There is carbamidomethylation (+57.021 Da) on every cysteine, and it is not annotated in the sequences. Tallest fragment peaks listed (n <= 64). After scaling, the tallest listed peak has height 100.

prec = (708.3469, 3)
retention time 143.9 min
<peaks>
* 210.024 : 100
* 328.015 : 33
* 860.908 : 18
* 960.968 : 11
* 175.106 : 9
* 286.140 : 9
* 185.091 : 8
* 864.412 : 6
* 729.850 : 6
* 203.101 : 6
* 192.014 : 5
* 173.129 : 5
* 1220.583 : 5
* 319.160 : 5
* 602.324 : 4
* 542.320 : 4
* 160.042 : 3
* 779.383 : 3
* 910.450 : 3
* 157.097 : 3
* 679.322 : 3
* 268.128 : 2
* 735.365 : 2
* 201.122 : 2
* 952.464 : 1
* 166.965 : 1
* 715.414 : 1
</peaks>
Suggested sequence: TTTVYVTHDQIEAMTLGDK, probability 0.99
Modifications: none
Theoretical neutral mass: 2122.0252 Da
Precursor mass error: -3.0 ppm
Explained intensity: 36%
Backbone bonds with an ion: 10 of 18
Protein: Mannose/glucose ABC transporter-ATP binding subunit (gtsD, Q88P35)
Taxon: Pseudomonas putida
Measured neutral mass: 2122.019 Da
Identified fragments: 175.11 a(2) | 185.09 b(2)-18 | 203.10 b(2) | 286.14 b(3)-18 | 319.16 y(3) | 679.32 y(12)^2 | 729.85 y(13)^2 | 735.37 y(7) | 779.38 y(14)^2 | 860.91 y(15)^2 | 864.41 y(8) | 910.45 y(16)^2 | 952.46 y(17)-17^2 | 960.97 y(17)^2 | 1220.58 y(11)

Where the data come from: Organism of origin: Pseudomonas putida KT2440. Conditions of this sample: strain: PaW85 (KT2440 isogenic); material: whole cells; genotype: rluA deletion; medium: M9 glucose + casamino acids; time: mid-log phase. Protein cleavage by trypsin. Spectra from LTQ Orbitrap XL.